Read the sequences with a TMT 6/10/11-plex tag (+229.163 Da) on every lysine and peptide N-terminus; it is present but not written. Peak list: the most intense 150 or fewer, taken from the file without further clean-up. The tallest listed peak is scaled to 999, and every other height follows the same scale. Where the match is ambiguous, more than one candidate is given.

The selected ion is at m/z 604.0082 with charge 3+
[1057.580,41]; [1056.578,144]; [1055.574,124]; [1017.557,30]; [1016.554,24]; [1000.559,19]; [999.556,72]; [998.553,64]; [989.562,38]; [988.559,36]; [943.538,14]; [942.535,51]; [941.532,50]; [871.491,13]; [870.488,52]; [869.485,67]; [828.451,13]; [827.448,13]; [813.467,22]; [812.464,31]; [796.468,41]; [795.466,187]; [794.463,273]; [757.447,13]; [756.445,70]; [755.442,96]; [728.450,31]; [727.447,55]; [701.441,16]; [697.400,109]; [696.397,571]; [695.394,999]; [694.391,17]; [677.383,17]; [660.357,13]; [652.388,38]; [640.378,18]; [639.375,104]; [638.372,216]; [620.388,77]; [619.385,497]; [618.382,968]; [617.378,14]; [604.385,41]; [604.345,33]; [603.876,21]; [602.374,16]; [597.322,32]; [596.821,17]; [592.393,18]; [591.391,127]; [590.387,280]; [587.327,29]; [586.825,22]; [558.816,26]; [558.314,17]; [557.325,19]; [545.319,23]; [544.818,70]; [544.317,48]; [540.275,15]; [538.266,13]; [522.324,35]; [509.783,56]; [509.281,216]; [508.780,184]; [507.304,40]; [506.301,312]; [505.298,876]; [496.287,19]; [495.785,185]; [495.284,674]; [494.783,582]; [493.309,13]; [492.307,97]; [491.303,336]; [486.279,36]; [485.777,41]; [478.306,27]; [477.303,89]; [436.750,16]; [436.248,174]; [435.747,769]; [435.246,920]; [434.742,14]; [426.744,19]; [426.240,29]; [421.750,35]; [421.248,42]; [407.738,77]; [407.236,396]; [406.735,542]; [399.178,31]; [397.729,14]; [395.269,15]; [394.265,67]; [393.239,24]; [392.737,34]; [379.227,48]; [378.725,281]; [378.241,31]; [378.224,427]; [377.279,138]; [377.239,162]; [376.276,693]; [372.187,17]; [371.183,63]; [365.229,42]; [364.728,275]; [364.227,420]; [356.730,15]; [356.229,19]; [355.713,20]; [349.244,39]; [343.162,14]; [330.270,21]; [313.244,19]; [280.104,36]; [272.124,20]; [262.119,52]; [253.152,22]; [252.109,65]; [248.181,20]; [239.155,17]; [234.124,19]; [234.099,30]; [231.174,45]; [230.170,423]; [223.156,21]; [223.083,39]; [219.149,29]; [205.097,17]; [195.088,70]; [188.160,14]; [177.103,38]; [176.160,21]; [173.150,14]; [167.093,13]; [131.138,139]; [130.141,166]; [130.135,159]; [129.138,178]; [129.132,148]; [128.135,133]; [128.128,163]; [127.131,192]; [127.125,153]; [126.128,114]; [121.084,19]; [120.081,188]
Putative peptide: FQLHGGFVGFDK 99%
Mods: only the fixed ones; Elemental formula: C81[13C]8H130N18[15N]2O20; Cleavages seen: 11 of 11; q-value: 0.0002; Measured neutral mass: 1809.003 Da; Stretches of unproven order: none
Fragment annotation:
- imm(F), 120.081
- imm(F) 13C, 121.084
- tag reporter, 126.128
- tag reporter, 127.125
- tag reporter, 127.131
- tag reporter, 128.128
- tag reporter, 128.135
- tag reporter, 129.132
- tag reporter, 129.138
- tag reporter, 130.135
- tag reporter, 130.141
- tag reporter, 131.138
- int. HG-CO, 167.093
- int. GF-CO, 177.103
- int. HG, 195.088
- int. GF, 205.097
- whole tag, 230.170
- whole tag 13C, 231.174
- int. HGG, 252.109
- int. GGF, 262.119
- a1, 349.244
- y1, 376.276
- b1, 377.239
- y1 13C, 377.279
- b4^2, 378.224
- b1 13C, 378.241
- b4^2 13C, 378.725
- b4^2 13C2, 379.227
- int. HGGF, 399.178
- b5^2, 406.735
- b5^2 13C, 407.236
- b5^2 13C2, 407.738
- b6-H2O^2, 426.240
- b6-H2O^2 13C, 426.744
- b6^2, 435.246
- b6^2 13C, 435.747
- b6^2 13C2, 436.248
- b6^2 13C3, 436.750
- a2, 477.303
- a2 13C, 478.306
- y2, 491.303
- y2 13C, 492.307
- y2 13C2, 493.309
- b2, 505.298
- b2 13C, 506.301
- b2 13C2, 507.304
- b7^2, 508.780
- b7^2 13C, 509.281
- b7^2 13C2, 509.783
- b8^2, 558.314
- b9^2, 586.825
- b9^2 13C, 587.327
- a3, 590.387
- a3 13C, 591.391
- a3 13C2, 592.393
- y9^2, 596.821
- b3, 618.382
- b3 13C, 619.385
- b3 13C2, 620.388
- y3, 638.372
- y3 13C, 639.375
- y3 13C2, 640.378
- b10^2, 660.357
- y4-H2O, 677.383
- y4, 695.394
- y4 13C, 696.397
- y4 13C2, 697.400
- a4, 727.447
- a4 13C, 728.450
- b4, 755.442
- b4 13C, 756.445
- b4 13C2, 757.447
- y5, 794.463
- y5 13C, 795.466
- y5 13C2, 796.468
- b5, 812.464
- b5 13C, 813.467
- b6, 869.485
- b6 13C, 870.488
- b6 13C2, 871.491
- y6, 941.532
- y6 13C, 942.535
- y6 13C2, 943.538
- a7, 988.559
- a7 13C, 989.562
- y7, 998.553
- y7 13C, 999.556
- y7 13C2, 1000.559
- b7, 1016.554
- b7 13C, 1017.557
- y8, 1055.574
- y8 13C, 1056.578
- y8 13C2, 1057.580

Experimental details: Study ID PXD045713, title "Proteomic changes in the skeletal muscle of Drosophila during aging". The sample material stems from Drosophila melanogaster. The sample: run type: fraction series; strain: w1118; material: thorax (skeletal muscle), male; mixed conditions: age 1 week and 8 weeks; fraction: 12. Proteins were proteolysed with trypsin. MS/MS on Orbitrap Fusion, fragmentation by HCD.